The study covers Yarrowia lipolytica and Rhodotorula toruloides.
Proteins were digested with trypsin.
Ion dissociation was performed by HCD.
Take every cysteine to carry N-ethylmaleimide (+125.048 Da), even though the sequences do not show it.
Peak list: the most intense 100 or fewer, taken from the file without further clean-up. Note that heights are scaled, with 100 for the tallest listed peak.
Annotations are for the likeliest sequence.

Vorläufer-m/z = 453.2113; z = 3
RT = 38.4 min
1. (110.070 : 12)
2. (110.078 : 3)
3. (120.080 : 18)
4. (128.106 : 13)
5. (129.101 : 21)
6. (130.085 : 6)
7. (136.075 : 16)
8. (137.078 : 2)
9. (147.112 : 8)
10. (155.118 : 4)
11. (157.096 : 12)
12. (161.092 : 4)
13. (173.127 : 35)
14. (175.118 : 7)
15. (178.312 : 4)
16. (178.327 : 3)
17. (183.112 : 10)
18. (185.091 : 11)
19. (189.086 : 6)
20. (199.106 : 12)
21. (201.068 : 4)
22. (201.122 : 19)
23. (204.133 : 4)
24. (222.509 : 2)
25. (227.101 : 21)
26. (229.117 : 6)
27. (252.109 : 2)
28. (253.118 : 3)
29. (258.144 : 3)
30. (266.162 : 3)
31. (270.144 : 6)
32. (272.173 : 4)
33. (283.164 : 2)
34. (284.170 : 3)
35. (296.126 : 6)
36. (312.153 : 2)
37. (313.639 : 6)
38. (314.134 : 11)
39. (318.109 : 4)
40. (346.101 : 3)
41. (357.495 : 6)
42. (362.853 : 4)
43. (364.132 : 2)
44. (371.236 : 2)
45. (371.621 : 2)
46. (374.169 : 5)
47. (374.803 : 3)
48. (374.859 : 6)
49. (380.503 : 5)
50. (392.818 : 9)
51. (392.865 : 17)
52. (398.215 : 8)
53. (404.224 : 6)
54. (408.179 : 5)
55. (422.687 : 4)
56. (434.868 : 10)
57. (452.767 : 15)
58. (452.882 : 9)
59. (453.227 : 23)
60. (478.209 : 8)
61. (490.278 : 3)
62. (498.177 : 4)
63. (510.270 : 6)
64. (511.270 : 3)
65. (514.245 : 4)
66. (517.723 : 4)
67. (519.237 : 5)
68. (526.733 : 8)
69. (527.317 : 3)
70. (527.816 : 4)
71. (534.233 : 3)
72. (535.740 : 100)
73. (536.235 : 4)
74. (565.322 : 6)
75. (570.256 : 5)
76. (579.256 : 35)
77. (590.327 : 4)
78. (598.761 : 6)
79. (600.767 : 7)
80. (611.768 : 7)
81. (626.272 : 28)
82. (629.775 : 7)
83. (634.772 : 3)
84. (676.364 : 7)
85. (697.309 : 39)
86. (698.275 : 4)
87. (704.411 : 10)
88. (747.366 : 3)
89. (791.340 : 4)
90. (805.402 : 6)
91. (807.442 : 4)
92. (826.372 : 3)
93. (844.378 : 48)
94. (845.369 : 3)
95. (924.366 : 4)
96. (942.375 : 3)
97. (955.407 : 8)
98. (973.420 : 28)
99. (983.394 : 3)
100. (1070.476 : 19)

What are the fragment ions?
147.112  y1
284.170  y2
398.215  y4
626.272  y5
313.639  y5^2+
697.309  y6
844.378  y7
422.687  y7^2+
973.420  y8
1070.476  y9
535.740  y9^2+
357.495  y9^3+
579.256  y10^2+
629.775  y11^2+
201.122  b2
129.101  y1-H2O
130.085  y1-NH3
266.162  y2-H2O
955.407  y8-H2O
478.209  y8-H2O^2+
526.733  y9-H2O^2+
570.256  y10-H2O^2+
183.112  b2-H2O
270.144  b3-H2O
173.127  a2
157.096  SP-CO internal
161.092  TS-CO internal
185.091  SP internal
189.086  TS internal
199.106  PE-CO internal
227.101  PE internal
252.109  GGH internal
296.126  SPE-H2O internal
314.134  SPE internal
374.169  PEF internal
110.070  H immonium
120.080  F immonium

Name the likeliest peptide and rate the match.
VTSPEFACGGHK, 0.99